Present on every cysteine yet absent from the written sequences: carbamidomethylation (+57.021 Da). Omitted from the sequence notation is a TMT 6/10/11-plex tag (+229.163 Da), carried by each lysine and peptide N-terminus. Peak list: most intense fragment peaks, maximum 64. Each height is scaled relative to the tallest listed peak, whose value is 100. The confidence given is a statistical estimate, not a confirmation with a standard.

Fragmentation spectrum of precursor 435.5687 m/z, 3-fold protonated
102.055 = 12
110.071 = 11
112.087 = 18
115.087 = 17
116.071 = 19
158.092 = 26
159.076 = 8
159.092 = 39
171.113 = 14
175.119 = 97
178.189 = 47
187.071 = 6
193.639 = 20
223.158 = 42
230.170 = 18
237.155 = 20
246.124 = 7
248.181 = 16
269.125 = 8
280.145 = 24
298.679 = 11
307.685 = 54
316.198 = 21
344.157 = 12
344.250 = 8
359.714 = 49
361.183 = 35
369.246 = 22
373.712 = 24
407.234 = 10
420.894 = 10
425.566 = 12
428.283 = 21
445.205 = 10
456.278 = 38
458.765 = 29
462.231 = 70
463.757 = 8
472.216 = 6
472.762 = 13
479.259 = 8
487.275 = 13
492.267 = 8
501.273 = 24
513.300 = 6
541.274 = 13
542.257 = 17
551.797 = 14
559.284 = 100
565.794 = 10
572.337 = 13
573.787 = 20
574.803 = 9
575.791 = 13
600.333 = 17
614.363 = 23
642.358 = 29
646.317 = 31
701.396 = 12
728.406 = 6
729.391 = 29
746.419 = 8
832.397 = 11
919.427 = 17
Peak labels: 559.28 [y5]; 175.12 [y1]; 462.23 [y4]; 159.09 [imm W]; 456.28 [b2-NH3]; 361.18 [y3]; 646.32 [y6]; 729.39 [b4-NH3]; 642.36 [b3-NH3]; 158.09 [y1-NH3]; 501.27 [b7++]; 373.71 [b4++]; 280.15 [y5++]; 237.16 [b2++]; 193.64 [b1++]; 112.09 [imm R-NH3]; 230.17 [intact tag]; 542.26 [y5-NH3]; 919.43 [y8]; 541.27 [y5-H2O]; 472.76 [b6++]; 102.06 [imm E]; 344.16 [y3-NH3]; 832.40 [y7]; 565.79 [b8++]; 445.21 [y4-NH3]; 746.42 [b4]; 492.27 [b7-H2O++]; 463.76 [b6-H2O++]; 159.08 [internal-TG]; 187.07 [internal-GE]; 472.22 [internal-WSPT]; 728.41 [b4-H2O]
Candidate peptides:
1. RSWSPTGER (very strong)
Modifications: only the fixed ones | Chemical formula: C53[13C]4H90N17[15N]O17 | Theoretical neutral mass: 1303.6836 Da | Cleavages seen: 8 of 8 | Protein: Hematopoietic progenitor cell antigen CD34 (CD34, P28906) | Location: 315-323 | Taxon: Homo sapiens | Precursor neutral mass: 1303.684 Da

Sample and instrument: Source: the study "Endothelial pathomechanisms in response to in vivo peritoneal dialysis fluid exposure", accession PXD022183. The sample was prepared from Homo sapiens. The proteins had been digested by trypsin. Instrument: Q Exactive; fragmentation: HCD.